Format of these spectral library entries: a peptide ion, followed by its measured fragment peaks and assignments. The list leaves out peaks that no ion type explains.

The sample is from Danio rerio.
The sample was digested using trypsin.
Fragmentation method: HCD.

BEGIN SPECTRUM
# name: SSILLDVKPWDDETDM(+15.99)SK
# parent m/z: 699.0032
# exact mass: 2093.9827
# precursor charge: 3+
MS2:
(157.0612, 5) b2-H2O
(173.1289, 9) internal SI-CO
(175.0720, 14) b2
(199.1809, 23) internal IL-CO
(201.1237, 7) internal SI
(227.1758, 19) internal IL
(228.1708, 17) internal VK
(229.1190, 15) internal LD
(234.1458, 7) y2
(270.1456, 74) b3-H2O
(284.1411, 4) internal PW
(288.1562, 35) b3
(328.1889, 5) internal LDV
(342.2032, 41) internal LLD
(373.2463, 5) a4
(381.1816, 8) y3
(383.2297, 5) b4-H2O
(401.2410, 11) b4
(432.2096, 6) y4-CH4SO
(441.2715, 7) internal LLDV
(496.2092, 5) y4
(533.2600, 4) y5-CH4SO
(597.2576, 9) y5
(620.2477, 29) y10²⁺
(652.2958, 6) y11-CH4SO²⁺
(684.2964, 20) y11²⁺
(726.2962, 9) y6
(733.8278, 9) y12²⁺
(759.3470, 4) y13-CH4SO²⁺
(791.3429, 9) y13²⁺
(815.8831, 6) y14-CH4SO²⁺
(841.3254, 10) y7
(847.8860, 9) y14²⁺
(848.3860, 13) y14²⁺ isotope
(872.4310, 9) y15-CH4SO²⁺
(892.3549, 9) y8-CH4SO
(904.4319, 5) y15²⁺
(956.3588, 11) y8
(1078.4392, 5) y9-CH4SO
(1142.4332, 11) y9
(1175.4879, 62) y10-CH4SO
(1221.4813, 13) y10-H2O
(1239.4847, 100) y10
END SPECTRUM
How sure: 0.99

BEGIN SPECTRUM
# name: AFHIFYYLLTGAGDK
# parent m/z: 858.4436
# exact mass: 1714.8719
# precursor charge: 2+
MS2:
(223.1561, 32) internal HI-CO
(251.1512, 20) internal HI
(285.1351, 9) internal FH
(319.1649, 17) y3
(338.1623, 28) b3-H2O
(356.1730, 100) b3
(398.2181, 12) internal FHI
(447.2215, 28) y5
(469.2576, 29) b4
(530.2568, 8) y6-H2O
(548.2695, 33) y6
(616.3232, 11) b5
(661.3541, 21) y7
(749.3904, 15) y13²⁺
(937.4988, 13) y9
(1100.5737, 15) y10
(1247.6411, 57) y11
(1360.7191, 21) y12
END SPECTRUM
How sure: 0.99

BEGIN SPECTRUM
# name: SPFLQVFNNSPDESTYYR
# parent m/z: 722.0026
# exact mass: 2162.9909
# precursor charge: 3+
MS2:
(157.0977, 14) a2
(185.0926, 17) b2
(213.0876, 16) internal PD
(332.1617, 24) b3
(341.2193, 11) internal LQV
(501.2483, 11) y3
(602.2950, 11) y4
(672.3737, 27) b6
(689.3296, 26) y5
(819.4464, 11) b7
(933.3973, 34) y7
(1030.4506, 100) y8
END SPECTRUM
How sure: 0.99